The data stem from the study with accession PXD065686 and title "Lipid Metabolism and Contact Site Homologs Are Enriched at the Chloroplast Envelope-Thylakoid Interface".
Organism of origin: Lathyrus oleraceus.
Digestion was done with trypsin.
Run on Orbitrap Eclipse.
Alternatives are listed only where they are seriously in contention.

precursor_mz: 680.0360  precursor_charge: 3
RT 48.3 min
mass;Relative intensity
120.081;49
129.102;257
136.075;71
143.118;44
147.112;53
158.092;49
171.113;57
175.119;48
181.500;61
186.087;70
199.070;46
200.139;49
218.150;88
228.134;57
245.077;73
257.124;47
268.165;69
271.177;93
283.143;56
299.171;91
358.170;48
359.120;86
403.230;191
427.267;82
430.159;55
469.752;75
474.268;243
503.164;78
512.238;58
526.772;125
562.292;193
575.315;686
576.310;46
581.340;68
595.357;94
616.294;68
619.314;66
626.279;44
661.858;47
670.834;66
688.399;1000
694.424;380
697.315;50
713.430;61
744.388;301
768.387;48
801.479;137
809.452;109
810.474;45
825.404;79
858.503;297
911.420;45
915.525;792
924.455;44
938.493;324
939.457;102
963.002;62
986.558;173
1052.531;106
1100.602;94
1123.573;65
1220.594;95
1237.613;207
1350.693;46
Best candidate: LGGAKPAVN[Deamidated]ENAGGIITAGQAK, 0.99
Elemental formula: C87H148N26O30; Calculated mass: 2037.0855 Da; Mass error: +0.3 ppm; Explained intensity: 83%; Backbone bonds with an ion: 19 of 21; Measured neutral mass: 2037.086 Da
Fragment matches: 147.112 = y(1), 218.150 = y(2), 403.230 = y(4), 474.268 = y(5), 575.315 = y(6), 688.399 = y(7), 801.479 = y(8), 858.503 = y(9), 915.525 = y(10), 986.558 = y(11), 1100.602 = y(12), 963.002 = y(21)^2, 171.113 = b(2), 228.134 = b(3), 299.171 = b(4), 427.267 = b(5), 595.357 = b(7), 694.424 = b(8), 809.452 = b(9), 938.493 = b(10), 469.752 = b(10)^2, 1052.531 = b(11), 526.772 = b(11)^2, 1123.573 = b(12), 562.292 = b(12)^2, 1237.613 = b(14), 619.314 = b(14)^2, 1350.693 = b(15), 129.102 = y(1)-H2O, 1220.594 = b(14)-NH3, 143.118 = a(2), 200.139 = a(3), 271.177 = a(4), 158.092 = internal-NA-CO, 186.087 = internal-NA, 245.077 = internal-N[Deamidated]E, 257.124 = internal-AGQ, 268.165 = internal-PAV, 358.170 = internal-TAGQ, 359.120 = internal-N[Deamidated]EN, 430.159 = internal-N[Deamidated]ENA, 512.238 = internal-PAVN[Deamidated]E, 626.279 = internal-PAVN[Deamidated]EN